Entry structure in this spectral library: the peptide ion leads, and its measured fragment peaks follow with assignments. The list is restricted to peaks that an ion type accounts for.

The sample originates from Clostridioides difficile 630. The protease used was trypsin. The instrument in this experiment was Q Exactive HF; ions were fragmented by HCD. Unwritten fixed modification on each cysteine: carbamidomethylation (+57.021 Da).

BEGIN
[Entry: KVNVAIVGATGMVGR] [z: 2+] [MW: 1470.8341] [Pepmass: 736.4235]
│ MZ │ rel. int. │ Annotation │
│ 101.108 │ 3 │ a1 │
│ 175.119 │ 8 │ y1 │
│ 186.124 │ 7 │ int VN-CO │
│ 200.176 │ 6 │ a2 │
│ 210.160 │ 6 │ b2-H2O │
│ 214.119 │ 19 │ int VN │
│ 228.171 │ 10 │ b2 │
│ 232.140 │ 2 │ y2 │
│ 285.156 │ 19 │ int NVA │
│ 313.186 │ 6 │ int VNV │
│ 324.203 │ 3 │ b3-H2O │
│ 325.187 │ 11 │ b3-NH3 │
│ 342.215 │ 7 │ b3 │
│ 384.224 │ 3 │ int VNVA │
│ 398.237 │ 11 │ int NVAI │
│ 413.290 │ 19 │ a4 │
│ 424.255 │ 7 │ b4-NH3 │
│ 441.285 │ 13 │ b4 │
│ 484.324 │ 9 │ a5 │
│ 495.295 │ 8 │ b5-NH3 │
│ 512.319 │ 15 │ b5 │
│ 519.271 │ 4 │ y5 │
│ 597.408 │ 9 │ a6 │
│ 608.372 │ 2 │ b6-NH3 │
│ 620.320 │ 8 │ y6 │
│ 625.404 │ 17 │ b6 │
│ 691.355 │ 9 │ y7 │
│ 696.475 │ 4 │ a7 │
│ 724.479 │ 11 │ b7 │
│ 727.917 │ 6 │ p-NH3^2 │
│ 748.378 │ 86 │ y8 │
│ 847.446 │ 91 │ y9 │
│ 960.530 │ 69 │ y10 │
│ 1031.568 │ 100 │ y11 │
│ 1130.637 │ 26 │ y12 │
│ 1244.677 │ 61 │ y13 │
│ 1343.758 │ 19 │ y14 │
END
Posterior probability: 99%

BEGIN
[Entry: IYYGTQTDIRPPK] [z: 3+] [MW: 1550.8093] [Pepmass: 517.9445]
│ MZ │ rel. int. │ Annotation │
│ 101.071 │ 6 │ Q immonium │
│ 129.102 │ 11 │ y1-H2O │
│ 136.076 │ 100 │ Y immonium │
│ 147.113 │ 6 │ y1 │
│ 171.113 │ 25 │ y3^2 │
│ 212.104 │ 3 │ int TQ-H2O │
│ 221.093 │ 8 │ int YG │
│ 230.113 │ 5 │ int TQ │
│ 244.165 │ 4 │ y2 │
│ 249.160 │ 45 │ y4^2 │
│ 277.154 │ 10 │ b2 │
│ 299.140 │ 14 │ int YY-CO │
│ 304.128 │ 3 │ int YGT-H2O │
│ 305.705 │ 3 │ y5^2 │
│ 322.139 │ 5 │ int YGT │
│ 327.133 │ 3 │ int YY │
│ 341.219 │ 17 │ y3 │
│ 363.219 │ 19 │ y6^2 │
│ 468.766 │ 7 │ y8-H2O^2 │
│ 469.262 │ 9 │ y8-NH3^2 │
│ 477.771 │ 3 │ y8^2 │
│ 497.319 │ 11 │ y4 │
│ 528.296 │ 5 │ y9^2 │
│ 547.801 │ 6 │ y10-H2O^2 │
│ 556.806 │ 8 │ y10^2 │
│ 610.404 │ 34 │ y5 │
│ 629.335 │ 6 │ y11-H2O^2 │
│ 629.829 │ 4 │ y11-NH3^2 │
│ 638.338 │ 13 │ y11^2 │
│ 725.430 │ 23 │ y6 │
│ 826.479 │ 31 │ y7 │
│ 937.515 │ 6 │ y8-NH3 │
│ 954.541 │ 12 │ y8 │
│ 1055.590 │ 5 │ y9 │
│ 1112.610 │ 14 │ y10 │
END
Posterior probability: 99%

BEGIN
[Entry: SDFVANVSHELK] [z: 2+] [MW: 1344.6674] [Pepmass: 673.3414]
│ MZ │ rel. int. │ Annotation │
│ 110.072 │ 4 │ H immonium │
│ 120.081 │ 100 │ F immonium │
│ 129.103 │ 31 │ y1-H2O │
│ 130.087 │ 7 │ y1-NH3 │
│ 147.113 │ 11 │ y1 │
│ 171.112 │ 1 │ int VA │
│ 175.072 │ 5 │ a2 │
│ 186.088 │ 1 │ int AN │
│ 203.066 │ 13 │ b2 │
│ 219.149 │ 15 │ int FV-CO │
│ 242.187 │ 2 │ y2-H2O │
│ 247.144 │ 7 │ int FV │
│ 260.198 │ 8 │ y2 │
│ 263.103 │ 3 │ int DF │
│ 267.109 │ 2 │ int HE │
│ 332.124 │ 2 │ b3-H2O │
│ 350.135 │ 45 │ b3 │
│ 354.139 │ 7 │ int SHE │
│ 362.174 │ 1 │ int DFV │
│ 371.228 │ 3 │ y3-H2O │
│ 389.242 │ 4 │ y3 │
│ 449.201 │ 3 │ b4 │
│ 467.227 │ 4 │ int SHEL │
│ 498.779 │ 2 │ y9^2 │
│ 526.304 │ 7 │ y4 │
│ 572.314 │ 3 │ y10^2 │
│ 613.331 │ 19 │ y5 │
│ 712.401 │ 8 │ y6 │
│ 809.411 │ 2 │ y7-NH3 │
│ 826.442 │ 21 │ y7 │
│ 880.461 │ 5 │ y8-NH3 │
│ 897.482 │ 59 │ y8 │
│ 996.548 │ 19 │ y9 │
│ 1086.487 │ 3 │ b10 │
│ 1143.615 │ 4 │ y10 │
END
Posterior probability: 99%